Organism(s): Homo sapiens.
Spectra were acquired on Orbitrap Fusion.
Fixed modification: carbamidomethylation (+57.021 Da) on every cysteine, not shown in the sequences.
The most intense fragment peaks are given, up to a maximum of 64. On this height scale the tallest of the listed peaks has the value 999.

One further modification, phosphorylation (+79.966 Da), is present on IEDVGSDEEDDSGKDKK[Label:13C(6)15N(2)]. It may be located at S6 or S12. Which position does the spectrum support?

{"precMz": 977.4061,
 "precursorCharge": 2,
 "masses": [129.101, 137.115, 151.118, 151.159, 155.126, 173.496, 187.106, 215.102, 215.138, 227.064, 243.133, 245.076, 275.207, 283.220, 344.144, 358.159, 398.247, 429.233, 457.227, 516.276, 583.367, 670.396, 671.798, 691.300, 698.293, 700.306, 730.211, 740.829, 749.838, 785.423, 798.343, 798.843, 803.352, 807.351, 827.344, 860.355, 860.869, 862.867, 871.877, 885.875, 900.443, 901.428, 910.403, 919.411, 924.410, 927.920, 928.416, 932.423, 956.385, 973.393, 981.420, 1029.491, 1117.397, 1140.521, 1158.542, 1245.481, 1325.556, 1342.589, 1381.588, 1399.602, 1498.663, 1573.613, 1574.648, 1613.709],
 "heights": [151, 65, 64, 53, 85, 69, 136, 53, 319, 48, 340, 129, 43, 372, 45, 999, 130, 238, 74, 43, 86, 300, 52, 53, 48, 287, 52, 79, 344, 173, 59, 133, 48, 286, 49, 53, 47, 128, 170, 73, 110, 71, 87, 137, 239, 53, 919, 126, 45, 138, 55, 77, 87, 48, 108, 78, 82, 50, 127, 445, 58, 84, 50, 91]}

Placement on S6 fits y(6) at 670.396, y(7) at 785.423 and y(8) at 900.443; placement on S12 does not. Site = S6; peptide = IEDVGS[Phospho]DEEDDSGKDKK[Label:13C(6)15N(2)].

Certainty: 99%
Peaks accounted for:
  358.159 b(3)
  928.416 parent-H3PO4²⁺
  1399.602 y(13)-H3PO4
  283.220 y(2)
  749.838 y(14)-H3PO4²⁺
  243.133 b(2)
  215.138 a(2)
  670.396 y(6)
  700.306 y(13)-H3PO4²⁺
  807.351 y(15)-H3PO4²⁺
  429.233 a(4)
  785.423 y(7)
  871.877 y(16)-H3PO4²⁺
  187.106 int(DV-CO)
  398.247 y(3)
  245.076 int(ED)
  900.443 y(8)
  1158.542 y(10)
  1613.709 y(15)-H3PO4
  583.367 y(5)
  155.126 y(1)
  1573.613 b(15)-H3PO4
  1029.491 y(9)
  457.227 b(4)
  137.115 y(1)-H2O
  1498.663 y(14)-H3PO4
  215.102 int(DV)
  671.798 y(12)-H3PO4²⁺
  1342.589 y(12)-H3PO4
  827.344 b(8)-H3PO4
  698.293 b(7)-H3PO4
  1140.521 y(10)-H2O
  227.064 int(ED-H2O)
  344.144 int(EDV)
  956.385 b(9)-H3PO4